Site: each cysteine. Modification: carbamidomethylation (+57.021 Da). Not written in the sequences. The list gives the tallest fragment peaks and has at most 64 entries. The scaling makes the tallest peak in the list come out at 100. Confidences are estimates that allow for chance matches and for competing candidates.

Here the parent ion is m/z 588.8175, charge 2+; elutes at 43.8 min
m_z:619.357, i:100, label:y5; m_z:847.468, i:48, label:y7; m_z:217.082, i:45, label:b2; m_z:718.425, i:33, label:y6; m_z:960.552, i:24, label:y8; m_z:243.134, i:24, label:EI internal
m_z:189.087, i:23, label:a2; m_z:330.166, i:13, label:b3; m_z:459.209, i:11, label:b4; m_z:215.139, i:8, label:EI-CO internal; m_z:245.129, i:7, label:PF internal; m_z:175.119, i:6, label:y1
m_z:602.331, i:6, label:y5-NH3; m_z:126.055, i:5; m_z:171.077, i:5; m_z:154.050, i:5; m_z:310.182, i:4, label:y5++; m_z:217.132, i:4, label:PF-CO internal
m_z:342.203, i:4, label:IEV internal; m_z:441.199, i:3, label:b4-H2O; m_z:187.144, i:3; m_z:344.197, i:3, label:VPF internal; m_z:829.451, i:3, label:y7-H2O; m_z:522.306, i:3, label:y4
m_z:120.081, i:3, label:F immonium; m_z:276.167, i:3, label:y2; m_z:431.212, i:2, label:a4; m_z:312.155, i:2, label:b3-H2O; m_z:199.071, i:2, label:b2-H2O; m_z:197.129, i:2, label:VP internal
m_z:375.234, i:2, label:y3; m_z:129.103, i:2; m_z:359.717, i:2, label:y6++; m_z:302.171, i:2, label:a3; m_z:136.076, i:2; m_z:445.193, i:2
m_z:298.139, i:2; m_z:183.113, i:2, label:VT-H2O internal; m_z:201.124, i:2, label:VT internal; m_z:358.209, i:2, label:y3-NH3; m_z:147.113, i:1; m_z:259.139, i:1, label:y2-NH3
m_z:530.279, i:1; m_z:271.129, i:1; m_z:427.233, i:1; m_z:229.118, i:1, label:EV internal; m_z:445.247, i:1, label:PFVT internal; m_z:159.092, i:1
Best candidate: SEIEVPFVTR, probability 0.99
Modifications: none; Formula: C53H85N13O17; Calculated monoisotopic mass: 1175.6186 Da; Matched intensity: 93%; Backbone bonds with an ion: 8 of 9; From protein: Glia-derived nexin (SERPINE2, P07093); Protein positions: 120-129; Protein's organism: Homo sapiens; Observed mass: 1175.620 Da; Order not fixed by the main ion series: S1-E2

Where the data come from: Sample organism: Homo sapiens. MS/MS fragmentation: HCD.